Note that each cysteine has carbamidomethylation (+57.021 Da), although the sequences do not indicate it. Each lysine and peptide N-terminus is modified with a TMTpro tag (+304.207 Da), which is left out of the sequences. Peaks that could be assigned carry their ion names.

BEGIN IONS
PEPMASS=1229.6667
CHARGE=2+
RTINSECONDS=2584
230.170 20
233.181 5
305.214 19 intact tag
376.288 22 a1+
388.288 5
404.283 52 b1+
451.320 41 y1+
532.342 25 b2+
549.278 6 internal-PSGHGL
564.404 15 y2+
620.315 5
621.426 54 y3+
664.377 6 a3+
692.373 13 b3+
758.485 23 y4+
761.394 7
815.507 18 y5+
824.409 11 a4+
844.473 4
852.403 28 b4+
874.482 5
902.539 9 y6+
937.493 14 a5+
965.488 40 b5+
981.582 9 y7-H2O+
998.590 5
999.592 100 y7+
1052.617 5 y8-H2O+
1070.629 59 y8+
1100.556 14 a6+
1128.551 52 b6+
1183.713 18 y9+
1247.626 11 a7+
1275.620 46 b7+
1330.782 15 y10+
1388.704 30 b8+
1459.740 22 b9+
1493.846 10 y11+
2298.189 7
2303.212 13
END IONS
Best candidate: VQCCLYFIAPSGHGLK [99%]
Mods: only the fixed ones
Molecular formula: C99[13C]14H178N24[15N]4O28S2
Monoisotopic mass: 2457.3158 Da
Precursor error: +1.2 ppm
Explained intensity: 91%
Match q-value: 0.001
Protein match: Septin-7 (SEPTIN7, Q16181)
Position in protein: 158-173
Species: Homo sapiens
Observed mass: 2457.319 Da
Order not fixed by the main ion series: none

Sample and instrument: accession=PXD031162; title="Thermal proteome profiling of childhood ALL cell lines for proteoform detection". Organism of origin: Homo sapiens. The sample: material: cells; health: childhood B cell precursor acute lymphoblastic leukemia; extract: soluble protein after heat treatment; fraction: 56. Cleavage enzyme: trypsin. Fragmentation: HCD; instrument: Q Exactive HF.